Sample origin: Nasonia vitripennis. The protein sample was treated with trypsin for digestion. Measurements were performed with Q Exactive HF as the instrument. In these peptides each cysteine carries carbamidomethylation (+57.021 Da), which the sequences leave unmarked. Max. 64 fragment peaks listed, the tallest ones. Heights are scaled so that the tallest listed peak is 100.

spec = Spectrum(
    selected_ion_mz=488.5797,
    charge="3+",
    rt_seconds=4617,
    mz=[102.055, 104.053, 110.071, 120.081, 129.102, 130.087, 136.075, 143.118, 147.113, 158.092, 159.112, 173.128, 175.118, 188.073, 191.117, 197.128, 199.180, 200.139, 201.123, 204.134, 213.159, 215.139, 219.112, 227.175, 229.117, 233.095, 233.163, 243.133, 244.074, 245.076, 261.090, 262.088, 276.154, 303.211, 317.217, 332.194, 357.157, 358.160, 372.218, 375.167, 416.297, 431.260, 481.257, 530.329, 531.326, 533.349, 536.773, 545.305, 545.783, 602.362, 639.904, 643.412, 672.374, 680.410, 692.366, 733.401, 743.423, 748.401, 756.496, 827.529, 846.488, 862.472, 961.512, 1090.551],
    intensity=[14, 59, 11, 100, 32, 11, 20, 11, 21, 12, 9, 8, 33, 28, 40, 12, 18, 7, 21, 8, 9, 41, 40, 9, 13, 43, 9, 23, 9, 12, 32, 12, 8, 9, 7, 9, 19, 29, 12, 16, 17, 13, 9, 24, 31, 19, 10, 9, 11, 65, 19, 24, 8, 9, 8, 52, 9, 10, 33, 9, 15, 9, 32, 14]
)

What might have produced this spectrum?
MELEDLMADIKR
How sure: 0.99

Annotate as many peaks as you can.
602.362 (y5), 104.053 (imm(M)), 733.401 (y6), 233.095 (a2), 175.118 (y1), 961.512 (y8), 261.090 (b2), 531.326 (y4), 358.160 (internal-LED), 416.297 (y3), 846.488 (y7), 1090.551 (y9), 102.055 (imm(E)), 158.092 (y1-NH3), 545.783 (y9^2), 536.773 (y9-H2O^2), 481.257 (y8^2), 303.211 (y2), 200.139 (y3-NH3^2)
Probable second peptide in the scan: FALLVNLGK, charge 2, m/z 487.81; its peaks: 147.113 (y1), 204.134 (y2), 219.112 (b2), 317.217 (y3), 332.194 (b3), 431.260 (y4), 530.329 (y5), 643.412 (y6), 756.496 (y7), 827.529 (y8)